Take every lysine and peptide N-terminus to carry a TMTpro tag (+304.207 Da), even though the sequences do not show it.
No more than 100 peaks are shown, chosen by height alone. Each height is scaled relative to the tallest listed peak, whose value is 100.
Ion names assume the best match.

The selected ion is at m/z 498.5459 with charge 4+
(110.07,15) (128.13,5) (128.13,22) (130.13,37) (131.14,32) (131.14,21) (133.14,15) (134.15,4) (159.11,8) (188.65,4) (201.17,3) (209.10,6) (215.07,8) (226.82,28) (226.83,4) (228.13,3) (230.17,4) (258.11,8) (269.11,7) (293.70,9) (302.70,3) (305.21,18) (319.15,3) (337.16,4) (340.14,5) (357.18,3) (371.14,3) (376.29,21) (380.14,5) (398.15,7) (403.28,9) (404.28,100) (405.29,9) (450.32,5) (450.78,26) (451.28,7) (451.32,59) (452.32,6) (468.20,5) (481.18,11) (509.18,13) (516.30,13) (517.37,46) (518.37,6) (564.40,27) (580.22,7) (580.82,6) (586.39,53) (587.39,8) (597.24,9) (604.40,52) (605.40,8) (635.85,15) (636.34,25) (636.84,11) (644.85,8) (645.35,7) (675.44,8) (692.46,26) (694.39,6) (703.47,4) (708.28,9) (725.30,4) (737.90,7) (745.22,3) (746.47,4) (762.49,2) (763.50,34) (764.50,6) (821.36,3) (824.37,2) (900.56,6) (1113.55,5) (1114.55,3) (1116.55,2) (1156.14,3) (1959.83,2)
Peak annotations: 451.32 y1 +K, 564.40 y2 +I, 692.46 y3 +Q, 763.50 y4 +A, 900.56 y5 +H, 450.78 y5 2+, 516.30 y6 2+ +M, 580.82 y7 2+ +E, 644.85 y8 2+ +Q, 694.39 y9 2+ +V, 737.90 y10 2+ +S, 404.28 b1 +V, 517.37 b2 +I, 604.40 b3 +S, 703.47 b4 +V, 675.44 y3-NH3, 746.47 y4-NH3, 635.85 y8-H2O 2+, 636.34 y8-NH3 2+, 586.39 b3-H2O, 376.29 a1, 209.10 int HA, 228.13 int VQ, 258.11 int QE, 269.11 int MH, 337.16 int HAQ, 340.14 int MHA, 357.18 int VQE, 380.14 int EMH-H2O, 398.15 int EMH, 468.20 int MHAQ, 110.07 Imm-H, 305.21 intact tag, 128.13 tag reporter, 128.13 tag reporter, 130.13 tag reporter, 131.14 tag reporter, 131.14 tag reporter, 133.14 tag reporter, 134.15 tag reporter, 405.29 b1 iso1, 451.28 y5 2+ iso1, 452.32 y1 iso1, 518.37 b2 iso1, 587.39 b3-H2O iso1, 605.40 b3 iso1, 636.84 y8-NH3 2+ iso1, 645.35 y8 2+ iso1, 764.50 y4 iso1
Best candidate: VISVQEMHAQIK, 0.99
Theoretical neutral mass: 1990.1531 Da; Mass error: +0.7 ppm; Backbone bonds with an ion: 11 of 11; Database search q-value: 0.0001; Observed mass: 1990.154 Da; Residues whose order the peaks leave open: none

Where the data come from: Digestion was done with trypsin. The experiment used Orbitrap Fusion Lumos as its mass spectrometer.